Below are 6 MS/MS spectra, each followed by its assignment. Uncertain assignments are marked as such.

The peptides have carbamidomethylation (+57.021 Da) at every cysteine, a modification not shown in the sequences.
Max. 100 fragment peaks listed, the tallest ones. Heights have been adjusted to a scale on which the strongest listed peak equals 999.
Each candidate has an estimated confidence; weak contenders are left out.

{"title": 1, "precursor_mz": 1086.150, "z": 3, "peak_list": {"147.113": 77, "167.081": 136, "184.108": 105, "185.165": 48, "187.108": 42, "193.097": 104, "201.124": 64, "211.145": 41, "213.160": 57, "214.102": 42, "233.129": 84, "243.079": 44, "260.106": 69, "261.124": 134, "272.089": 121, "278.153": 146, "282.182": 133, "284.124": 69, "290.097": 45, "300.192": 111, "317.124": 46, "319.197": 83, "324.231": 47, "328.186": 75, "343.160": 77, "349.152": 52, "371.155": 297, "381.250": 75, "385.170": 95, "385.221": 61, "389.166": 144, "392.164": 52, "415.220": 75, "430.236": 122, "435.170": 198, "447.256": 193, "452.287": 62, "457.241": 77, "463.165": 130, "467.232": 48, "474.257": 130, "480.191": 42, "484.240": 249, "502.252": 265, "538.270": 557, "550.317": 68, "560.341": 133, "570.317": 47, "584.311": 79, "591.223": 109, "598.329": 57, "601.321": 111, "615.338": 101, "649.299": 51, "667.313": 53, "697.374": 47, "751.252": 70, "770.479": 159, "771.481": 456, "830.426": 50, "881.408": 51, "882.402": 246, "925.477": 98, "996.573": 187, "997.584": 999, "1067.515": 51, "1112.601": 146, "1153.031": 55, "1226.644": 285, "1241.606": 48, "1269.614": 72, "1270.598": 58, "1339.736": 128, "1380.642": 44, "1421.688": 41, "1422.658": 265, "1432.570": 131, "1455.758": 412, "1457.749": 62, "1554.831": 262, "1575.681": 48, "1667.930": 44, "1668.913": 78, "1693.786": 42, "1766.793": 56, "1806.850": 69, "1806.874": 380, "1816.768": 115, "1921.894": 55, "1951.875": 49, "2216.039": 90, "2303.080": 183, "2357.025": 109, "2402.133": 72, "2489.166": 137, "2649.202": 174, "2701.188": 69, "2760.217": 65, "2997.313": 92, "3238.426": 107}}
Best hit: QMGYQCSVSFFDLRDPSQIDTNEPYMK (almost certain)
Formula: C141H210N36O47S3; Taxon: Cricetulus griseus; Residues whose order the peaks leave open: Q1-M2, R14-D15, P16-D20, T21-N22, P24-Y25
Interpreted peaks: [(538.27, "y4+"), (1806.87, "y15+"), (1422.66, "y12+"), (882.40, "y7+"), (2303.08, "y19+"), (2649.20, "y22+"), (278.15, "y2+"), (2489.17, "y21+"), (261.12, "y2-NH3+"), (1432.57, "b12-H2O+"), (463.17, "b4-NH3+"), (1816.77, "b15-H2O+"), (591.22, "b5-NH3+"), (2357.03, "b20-H2O+"), (2997.31, "y25+"), (2216.04, "y18+"), (147.11, "y1+"), (2402.13, "y20+"), (751.25, "b6-NH3+"), (2701.19, "b23-H2O+"), (260.11, "b2+"), (2760.22, "y23-NH3+"), (385.22, "int(DLR)"), (1921.89, "y16+"), (667.31, "y5+"), (392.16, "int(PYM)"), (349.15, "int(GYQ)"), (649.30, "y5-H2O+"), (317.12, "b3+"), (243.08, "b2-NH3+"), (1693.79, "y14+"), (480.19, "b4+")]

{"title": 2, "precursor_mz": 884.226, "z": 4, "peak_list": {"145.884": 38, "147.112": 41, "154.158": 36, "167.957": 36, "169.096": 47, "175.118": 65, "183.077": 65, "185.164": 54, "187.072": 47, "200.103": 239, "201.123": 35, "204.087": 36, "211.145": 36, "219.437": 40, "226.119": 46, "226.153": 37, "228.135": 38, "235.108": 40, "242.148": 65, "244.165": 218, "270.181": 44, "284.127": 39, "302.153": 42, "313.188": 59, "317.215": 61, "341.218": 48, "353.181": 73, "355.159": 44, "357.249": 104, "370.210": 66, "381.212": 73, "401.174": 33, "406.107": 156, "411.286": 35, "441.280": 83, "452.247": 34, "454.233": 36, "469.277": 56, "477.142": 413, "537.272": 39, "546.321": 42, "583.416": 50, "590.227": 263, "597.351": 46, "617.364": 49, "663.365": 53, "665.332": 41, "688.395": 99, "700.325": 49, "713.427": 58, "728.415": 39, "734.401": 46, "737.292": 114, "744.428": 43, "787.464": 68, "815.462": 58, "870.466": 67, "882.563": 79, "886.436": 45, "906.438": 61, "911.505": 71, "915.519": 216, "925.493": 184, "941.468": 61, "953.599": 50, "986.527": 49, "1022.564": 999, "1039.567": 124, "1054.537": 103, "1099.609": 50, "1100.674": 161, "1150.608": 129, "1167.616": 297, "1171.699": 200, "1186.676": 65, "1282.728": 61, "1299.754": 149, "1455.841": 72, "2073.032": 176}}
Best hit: AVDRLEQELLKDTVEFGEVVLQPPDLTVQPR (highly likely)
Formula: C157H257N41O51; Residues whose order the peaks leave open: A1-E8, K11-E15, F16-E18, V19-L21, P24-D25, L26-P30
Interpreted peaks: [(1022.56, "y9+"), (1167.62, "b10+"), (925.49, "y8+"), (2073.03, "b18+"), (1150.61, "y10+"), (1054.54, "b9+"), (870.47, "b15++"), (175.12, "y1+"), (941.47, "b8+"), (713.43, "y6+"), (815.46, "y15-H2O++"), (341.22, "int(VLQ)")]

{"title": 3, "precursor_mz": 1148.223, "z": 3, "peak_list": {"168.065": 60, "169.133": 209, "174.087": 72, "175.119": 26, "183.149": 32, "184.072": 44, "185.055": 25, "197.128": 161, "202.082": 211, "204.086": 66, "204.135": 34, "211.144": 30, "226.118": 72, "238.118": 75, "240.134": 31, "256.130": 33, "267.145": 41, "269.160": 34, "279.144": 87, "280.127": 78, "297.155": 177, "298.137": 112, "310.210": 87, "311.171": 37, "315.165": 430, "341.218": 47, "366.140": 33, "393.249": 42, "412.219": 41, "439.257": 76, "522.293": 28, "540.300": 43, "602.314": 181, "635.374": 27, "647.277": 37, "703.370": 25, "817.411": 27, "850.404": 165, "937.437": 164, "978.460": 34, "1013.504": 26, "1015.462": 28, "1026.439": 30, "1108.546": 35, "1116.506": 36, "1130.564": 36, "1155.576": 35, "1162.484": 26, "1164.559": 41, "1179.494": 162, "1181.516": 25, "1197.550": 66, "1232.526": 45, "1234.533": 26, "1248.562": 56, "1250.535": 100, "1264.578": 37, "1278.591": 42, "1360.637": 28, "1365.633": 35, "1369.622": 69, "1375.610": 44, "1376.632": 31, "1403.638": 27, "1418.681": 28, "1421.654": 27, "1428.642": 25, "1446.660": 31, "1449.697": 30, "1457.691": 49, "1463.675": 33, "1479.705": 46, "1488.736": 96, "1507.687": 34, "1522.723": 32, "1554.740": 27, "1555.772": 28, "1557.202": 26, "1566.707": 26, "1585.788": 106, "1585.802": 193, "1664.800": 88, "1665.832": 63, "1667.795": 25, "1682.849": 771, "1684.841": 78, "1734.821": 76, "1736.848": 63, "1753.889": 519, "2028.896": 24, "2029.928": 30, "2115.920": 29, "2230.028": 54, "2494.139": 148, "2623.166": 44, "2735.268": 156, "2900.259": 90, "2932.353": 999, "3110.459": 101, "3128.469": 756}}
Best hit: NSLPVPVLETYNSCDAPPPLNNLSPYRDDGK (almost certain)
Formula: C150H232N40O51S; Residues whose order the peaks leave open: P6-L8, T10-Y11, N12-D15, P19-L20, N22-L23, P25-D29, G30-K31
Interpreted peaks: [(2932.35, "y26+"), (1682.85, "y15+"), (3128.47, "y28+"), (1753.89, "y16+"), (315.17, "b3+"), (202.08, "b2+"), (169.13, "int(PV-CO)"), (1585.80, "y14+"), (297.16, "b3-H2O+"), (850.40, "y7+"), (937.44, "y8+"), (197.13, "int(PV)"), (2494.14, "y22+"), (298.14, "b3-NH3+"), (3110.46, "y28-H2O+"), (1488.74, "y13+"), (1664.80, "y30++"), (310.21, "int(LPV)"), (439.26, "int(PVLE)"), (174.09, "a2+"), (1665.83, "y15-NH3+"), (1736.85, "y16-NH3+"), (2230.03, "y20+"), (1457.69, "y26-H2O++"), (2623.17, "y23+"), (184.07, "b2-H2O+"), (540.30, "int(PVLET)"), (1278.59, "y11+"), (393.25, "int(PVPV)"), (1164.56, "y10+"), (412.22, "b4+"), (647.28, "int(PYRDD)"), (1507.69, "y27-NH3++"), (204.14, "y2+"), (183.15, "int(LP-CO)"), (211.14, "int(LP)"), (1555.77, "y28-H2O++"), (635.37, "int(PVPVLE)"), (703.37, "int(PVLETY)"), (185.06, "b2-NH3+")]

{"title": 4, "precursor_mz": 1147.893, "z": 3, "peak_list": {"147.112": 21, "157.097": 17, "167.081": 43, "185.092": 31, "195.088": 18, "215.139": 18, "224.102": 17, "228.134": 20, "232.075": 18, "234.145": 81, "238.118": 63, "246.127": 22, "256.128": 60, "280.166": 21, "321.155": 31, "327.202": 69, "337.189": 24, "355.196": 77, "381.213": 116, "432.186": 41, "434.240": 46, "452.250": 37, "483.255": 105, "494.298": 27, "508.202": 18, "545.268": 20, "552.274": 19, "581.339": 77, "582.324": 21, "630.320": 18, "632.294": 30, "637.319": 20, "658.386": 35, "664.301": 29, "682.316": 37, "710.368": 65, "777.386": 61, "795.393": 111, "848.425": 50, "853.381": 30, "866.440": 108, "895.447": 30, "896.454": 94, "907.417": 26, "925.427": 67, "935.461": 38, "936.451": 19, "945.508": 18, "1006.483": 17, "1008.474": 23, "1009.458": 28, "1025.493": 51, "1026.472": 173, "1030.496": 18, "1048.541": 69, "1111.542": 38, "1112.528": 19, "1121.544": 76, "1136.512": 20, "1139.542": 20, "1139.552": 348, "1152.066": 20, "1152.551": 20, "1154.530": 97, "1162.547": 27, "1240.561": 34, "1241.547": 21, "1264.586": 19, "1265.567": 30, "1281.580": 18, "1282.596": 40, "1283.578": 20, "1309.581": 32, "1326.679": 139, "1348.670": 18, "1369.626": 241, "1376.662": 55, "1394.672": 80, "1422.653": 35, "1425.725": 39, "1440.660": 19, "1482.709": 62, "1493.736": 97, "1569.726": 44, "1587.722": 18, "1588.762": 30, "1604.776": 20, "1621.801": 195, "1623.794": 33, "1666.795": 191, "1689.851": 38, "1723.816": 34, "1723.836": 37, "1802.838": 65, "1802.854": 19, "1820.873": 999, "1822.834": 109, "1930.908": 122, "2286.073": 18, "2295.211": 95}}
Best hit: GHSLGETLACLPSAVQPGPSLSQEEWESLFSK (almost certain)
Formula: C151H233N39O51S; Residues whose order the peaks leave open: G1-H2, S3-T7, P12-A14, E27-S28
Interpreted peaks: [(1820.87, "y16+"), (1139.55, "b11+"), (1369.63, "y11+"), (1621.80, "b16+"), (1666.80, "y14+"), (1026.47, "b10+"), (1930.91, "y17-H2O+"), (381.21, "y3+"), (795.39, "b8+"), (866.44, "b9+"), (483.26, "int(PSAVQ)"), (1493.74, "b15+"), (1154.53, "y9+"), (896.45, "y7+"), (234.15, "y2+"), (1394.67, "b14+"), (355.20, "int(PSAV)"), (1121.54, "b11-H2O+"), (710.37, "y6+"), (238.12, "int(PSA-H2O)"), (1482.71, "y12+"), (777.39, "b8-H2O+"), (256.13, "int(PSA)"), (1376.66, "b14-H2O+"), (1025.49, "y8+"), (848.43, "b9-H2O+"), (1569.73, "y13+"), (167.08, "int(PS-H2O)"), (1282.60, "y10+"), (452.25, "int(PGPSL)"), (682.32, "b7+"), (1422.65, "b27-NH3++"), (1723.82, "y15+"), (185.09, "int(PS)"), (1265.57, "y10-NH3+"), (664.30, "b7-H2O+"), (494.30, "y4+"), (147.11, "y1+"), (1604.78, "b30++"), (228.13, "int(VQ)"), (1152.07, "y21++"), (1802.85, "y16-H2O+"), (1264.59, "y10-H2O+"), (195.09, "b2+"), (232.08, "int(AC)"), (215.14, "int(TL)"), (2286.07, "y21-NH3+"), (157.10, "int(PS-CO)")]

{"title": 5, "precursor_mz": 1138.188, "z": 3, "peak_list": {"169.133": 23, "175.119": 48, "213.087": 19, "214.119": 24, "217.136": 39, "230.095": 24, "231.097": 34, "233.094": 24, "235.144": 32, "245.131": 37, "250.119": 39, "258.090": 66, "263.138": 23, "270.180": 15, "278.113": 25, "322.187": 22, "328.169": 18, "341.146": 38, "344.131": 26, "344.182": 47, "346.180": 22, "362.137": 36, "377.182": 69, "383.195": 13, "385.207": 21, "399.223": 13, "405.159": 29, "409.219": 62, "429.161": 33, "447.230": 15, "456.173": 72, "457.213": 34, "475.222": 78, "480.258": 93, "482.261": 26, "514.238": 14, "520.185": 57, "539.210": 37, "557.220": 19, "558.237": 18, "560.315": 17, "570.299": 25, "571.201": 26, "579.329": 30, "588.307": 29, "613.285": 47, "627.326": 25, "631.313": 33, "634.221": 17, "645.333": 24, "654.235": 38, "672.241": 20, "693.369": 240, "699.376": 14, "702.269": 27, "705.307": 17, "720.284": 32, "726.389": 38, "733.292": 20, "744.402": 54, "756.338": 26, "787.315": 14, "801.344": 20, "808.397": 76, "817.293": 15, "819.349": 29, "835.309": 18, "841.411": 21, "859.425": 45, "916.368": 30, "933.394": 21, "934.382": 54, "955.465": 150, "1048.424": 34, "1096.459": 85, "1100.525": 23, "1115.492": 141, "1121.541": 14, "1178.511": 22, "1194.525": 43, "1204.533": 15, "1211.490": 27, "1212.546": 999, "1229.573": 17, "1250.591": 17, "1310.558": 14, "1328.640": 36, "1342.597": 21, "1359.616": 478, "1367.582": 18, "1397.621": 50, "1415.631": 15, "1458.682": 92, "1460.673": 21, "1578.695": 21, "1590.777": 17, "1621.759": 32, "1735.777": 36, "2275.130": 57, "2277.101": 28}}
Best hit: IMTELGVDPDQDTYVNYVFPCFDNVASFR (almost certain)
Formula: C153H222N36O49S2; Taxon: Cricetulus griseus; Residues whose order the peaks leave open: I1-M2, P9-T13
Interpreted peaks: [(1212.55, "y10+"), (1359.62, "y11+"), (693.37, "y6+"), (955.47, "y8+"), (1115.49, "y9+"), (480.26, "y4+"), (1458.68, "y12+"), (475.22, "b4+"), (808.40, "y7+"), (456.17, "int(DPDQ)"), (377.18, "int(YVN)"), (258.09, "int(PC)"), (409.22, "y3+"), (520.19, "int(PCFD)"), (744.40, "b7+"), (1397.62, "b13-H2O+"), (175.12, "y1+"), (344.18, "int(TEL)"), (859.43, "b8+"), (1194.53, "y10-H2O+"), (217.14, "a2+"), (250.12, "int(NY-CO)"), (341.15, "int(PDQ)"), (726.39, "b7-H2O+"), (245.13, "b2+"), (1735.78, "y14+"), (362.14, "int(MTE)"), (457.21, "b4-H2O+"), (231.10, "int(TE)"), (1621.76, "y13+"), (720.28, "int(PDQDTY)"), (235.14, "int(YV-CO)"), (579.33, "y5+"), (405.16, "int(FPC)"), (588.31, "b5+"), (344.13, "int(MTE-H2O)"), (570.30, "b5-H2O+"), (278.11, "int(NY)"), (627.33, "b6-H2O+"), (645.33, "b6+"), (230.10, "int(PC-CO)"), (233.09, "int(MT)"), (214.12, "int(VN)"), (263.14, "int(YV)"), (322.19, "y2+"), (346.18, "b3+"), (385.21, "int(LGVD)"), (841.41, "b8-H2O+"), (1460.67, "y25-H2O++"), (1342.60, "y11-NH3+"), (1578.70, "b14+"), (557.22, "int(PDQDT)"), (213.09, "int(DP)"), (328.17, "b3-H2O+"), (560.32, "a5+"), (270.18, "int(LGV)"), (447.23, "a4+"), (1415.63, "b13+"), (399.22, "int(ELGV)")]

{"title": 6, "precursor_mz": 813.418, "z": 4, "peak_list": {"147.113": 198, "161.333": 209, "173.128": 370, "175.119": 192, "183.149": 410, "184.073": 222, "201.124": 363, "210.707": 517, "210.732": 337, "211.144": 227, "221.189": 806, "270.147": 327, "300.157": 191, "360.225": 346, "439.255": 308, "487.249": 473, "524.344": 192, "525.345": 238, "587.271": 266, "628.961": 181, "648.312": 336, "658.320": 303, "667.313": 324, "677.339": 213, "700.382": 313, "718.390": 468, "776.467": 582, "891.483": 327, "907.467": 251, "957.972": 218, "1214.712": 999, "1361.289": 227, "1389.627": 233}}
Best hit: SSLAQPQMMVVSDVADMFVPLLDGFLVNVK (about even)
Interpreted peaks: [(1214.71, "y11+"), (776.47, "y7+"), (487.25, "b5+"), (360.23, "y3+"), (270.15, "b3-H2O+"), (891.48, "y8+"), (439.26, "int(PLLD)"), (587.27, "int(PQMMV)"), (147.11, "y1+")]

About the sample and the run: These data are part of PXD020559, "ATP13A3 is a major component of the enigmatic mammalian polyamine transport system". The biological material was derived from Cricetulus griseus. The digesting enzyme was trypsin. Spectrometer: Q Exactive HF. Charge deconvolution was applied to those fragments whose charge was readable.